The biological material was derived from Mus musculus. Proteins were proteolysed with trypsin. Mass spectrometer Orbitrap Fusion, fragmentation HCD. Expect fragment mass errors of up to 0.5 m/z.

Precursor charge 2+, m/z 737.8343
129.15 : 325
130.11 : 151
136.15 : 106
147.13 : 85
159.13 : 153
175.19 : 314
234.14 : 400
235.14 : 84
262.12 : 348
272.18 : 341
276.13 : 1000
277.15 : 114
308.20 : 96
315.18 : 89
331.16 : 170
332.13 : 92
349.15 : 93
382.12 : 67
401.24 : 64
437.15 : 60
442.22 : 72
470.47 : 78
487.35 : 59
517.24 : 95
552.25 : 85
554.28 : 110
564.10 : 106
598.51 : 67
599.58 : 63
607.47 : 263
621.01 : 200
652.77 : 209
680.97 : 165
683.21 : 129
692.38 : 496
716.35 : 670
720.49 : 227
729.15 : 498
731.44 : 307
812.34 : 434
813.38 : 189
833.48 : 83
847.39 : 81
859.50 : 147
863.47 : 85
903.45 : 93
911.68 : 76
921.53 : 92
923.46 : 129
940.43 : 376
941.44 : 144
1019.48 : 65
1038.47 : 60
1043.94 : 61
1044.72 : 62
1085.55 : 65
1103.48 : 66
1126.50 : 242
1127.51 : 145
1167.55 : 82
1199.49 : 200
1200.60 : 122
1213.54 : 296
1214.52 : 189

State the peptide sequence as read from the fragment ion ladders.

The precursor appears at m/z 737.8343 with charge 2+; its neutral mass is 1473.654 Da.

We read the y series from the C-terminus, starting from water plus a proton (19.018):
y1 175.19: +156.17 = R
y2 276.13: +100.94 = T
y4 554.28: +278.15 = a gap that may be D + Y, or F + M, or M + M(+15.99) (this step gives no order)
y5 683.21: +128.93 = E
y6 812.34: +129.13 = E
y7 940.43: +128.09 = K/Q
y8 1126.50: +186.07 = W
y9 1213.54: +87.04 = S
Taking the last y ion from MH+ leaves 261.12 = a gap that may be F + N, or M(+15.99) + N (this step gives no order)

b series read N-terminus first; origin at a proton (1.007):
b2 262.12: +261.11 = a gap that may be F + N, or M(+15.99) + N (this step gives no order)
b3 349.15: +87.03 = S
b 921.53: +572.38 = an unassigned stretch
b 1199.49: +277.96 = a gap that may be D + Y, or F + M, or M + M(+15.99) (this step gives no order)
Taking water and the last b ion from MH+ leaves 257.16 = a gap that may be A + W, or E + K/Q, or R + T (this step gives no order)

Together the steps give [261.11]SW(K/Q)EE[277.96]TR, with each open stretch written as its mass.

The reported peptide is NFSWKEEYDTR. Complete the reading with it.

- NF: calculated 261.111, observed 261.11
- YD: calculated 278.090, observed 277.96
The whole peptide comes to 1473.652 Da, against 1473.654 measured.

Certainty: high
Fragment ions: y1 at 175.19; y2 at 276.13; y4 at 554.28; y5 at 683.21; y6 at 812.34; y7 at 940.43; y8 at 1126.50; y9 at 1213.54; y9 2+ at 607.47; y10 2+ at 680.97; b2 at 262.12; b3 at 349.15; b7 at 921.53; b9 at 1199.49; y7-NH3 at 923.46; y9-H2O 2+ at 598.51; b3-H2O at 331.16; b4-H2O at 517.24; b7-H2O at 903.45; a2 at 234.14; prec-H2O 2+ at 729.15; immonium Y at 136.15; immonium W at 159.13; y6 isotope at 813.38; y7 isotope at 941.44; y8 isotope at 1127.51; b9 isotope at 1200.60; y9 isotope at 1214.52